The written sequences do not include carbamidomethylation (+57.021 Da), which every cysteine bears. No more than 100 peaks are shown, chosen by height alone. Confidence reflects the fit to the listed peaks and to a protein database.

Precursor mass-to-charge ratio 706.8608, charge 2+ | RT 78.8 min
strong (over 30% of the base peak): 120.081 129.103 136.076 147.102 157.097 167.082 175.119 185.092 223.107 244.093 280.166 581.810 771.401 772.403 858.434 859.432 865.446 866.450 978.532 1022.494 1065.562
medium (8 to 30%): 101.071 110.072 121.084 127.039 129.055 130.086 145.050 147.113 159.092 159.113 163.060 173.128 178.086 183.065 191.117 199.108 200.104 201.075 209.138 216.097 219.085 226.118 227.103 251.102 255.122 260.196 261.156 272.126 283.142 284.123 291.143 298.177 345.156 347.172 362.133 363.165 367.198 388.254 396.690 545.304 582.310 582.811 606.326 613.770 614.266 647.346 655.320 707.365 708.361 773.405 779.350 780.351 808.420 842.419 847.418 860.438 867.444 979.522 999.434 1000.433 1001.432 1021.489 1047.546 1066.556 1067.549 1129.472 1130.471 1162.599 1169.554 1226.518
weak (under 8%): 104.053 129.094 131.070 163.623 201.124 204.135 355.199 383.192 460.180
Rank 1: YSPSLGTTSMQLK (0.99)
Calculated monoisotopic mass: 1411.7017 Da
Bonds covered: 9 of 12
Taxon: Chlamydomonas reinhardtii
Order not fixed by the main ion series: Y1-S2, S9-M10
Peaks accounted for: y1+ 147.11 | y2+ 260.20 | y3+ 388.25 | y5+ 606.33 | y7+ 808.42 | y8+ 865.45 | y9+ 978.53 | y10+ 1065.56 | y11+ 1162.60 | y11++ 581.81 | b2+ 251.10 | y1-H2O+ 129.10 | y1-NH3+ 130.09 | y10-H2O+ 1047.55 | a2+ 223.11 | internal SPS 272.13 | internal PSL-H2O 280.17 | internal PSL 298.18 | internal PSLG 355.20 | Imm-Q 101.07 | Imm-M 104.05 | Imm-Y 136.08 | y11++ isotope 582.31 | y11++ 2nd isotope 582.81 | y8+ isotope 866.45
Likely co-fragmented peptide: GDAFYSPEQLER [z=2] - y1+ 175.12 | b3+ 244.09 | y4+ 545.30 | y6+ 771.40 | y7+ 858.43 | y8+ 1021.49

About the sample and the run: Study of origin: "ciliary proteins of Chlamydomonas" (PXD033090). Biological source: Chlamydomonas reinhardtii. The study asks how different transition zone proteins control the protein composition of cilia in Chlamydomonas reinhardtii. Cilia were isolated from wild type and three transition zone mutants (tctn1, cep290, nphp4) and profiled by label-free proteomics. The digest was prepared with trypsin. Mass spectrometer: Q Exactive HF. Fragmentation method: HCD.